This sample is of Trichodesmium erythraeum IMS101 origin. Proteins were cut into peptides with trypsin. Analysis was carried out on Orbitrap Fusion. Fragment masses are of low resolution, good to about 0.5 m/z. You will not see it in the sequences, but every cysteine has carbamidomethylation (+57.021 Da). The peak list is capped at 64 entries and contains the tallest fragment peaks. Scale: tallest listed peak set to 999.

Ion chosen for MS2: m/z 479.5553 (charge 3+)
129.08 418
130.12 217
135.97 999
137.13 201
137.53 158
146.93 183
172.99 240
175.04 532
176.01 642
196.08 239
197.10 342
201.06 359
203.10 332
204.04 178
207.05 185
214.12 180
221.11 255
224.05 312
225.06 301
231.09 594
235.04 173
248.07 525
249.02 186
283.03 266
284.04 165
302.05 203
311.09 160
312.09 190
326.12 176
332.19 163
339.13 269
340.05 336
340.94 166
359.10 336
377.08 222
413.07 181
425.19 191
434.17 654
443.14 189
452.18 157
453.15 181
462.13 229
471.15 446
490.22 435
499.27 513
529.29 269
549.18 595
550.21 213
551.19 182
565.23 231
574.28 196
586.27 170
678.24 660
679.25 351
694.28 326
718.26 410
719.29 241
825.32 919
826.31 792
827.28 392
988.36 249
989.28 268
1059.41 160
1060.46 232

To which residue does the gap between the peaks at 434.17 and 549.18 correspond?
Peak-to-peak difference 115.01; matches aspartate (D), residue mass 115.03.

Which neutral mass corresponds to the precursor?
Mass (neutral) 1435.644 Da, computed as (m/z − 1.00728) × 3.

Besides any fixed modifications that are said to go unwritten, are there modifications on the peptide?
No reportable modification.

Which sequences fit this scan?
FTEAYFEDMKR (prob. 0.99)

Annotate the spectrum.
175.04 y1
434.17 y3
549.18 y4
678.24 y5
340.05 y5(2+)
825.32 y6
413.07 y6(2+)
988.36 y7
1059.41 y8
231.09 b2-H2O
221.11 a2
135.97 immonium Y
550.21 y4 iso1
679.25 y5 iso1

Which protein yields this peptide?
Cysteine--tRNA ligase (cysS, Q10XJ9), residues 93 to 103.

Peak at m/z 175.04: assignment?
What appears at m/z 175.04 is y1, namely the last residue (R), charge 1+.

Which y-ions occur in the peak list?
y1, y3, y4, y5, y6, y7 and y8.

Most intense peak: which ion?
Ion: immonium Y. m/z: 135.97. Corresponds to the immonium ion of tyrosine.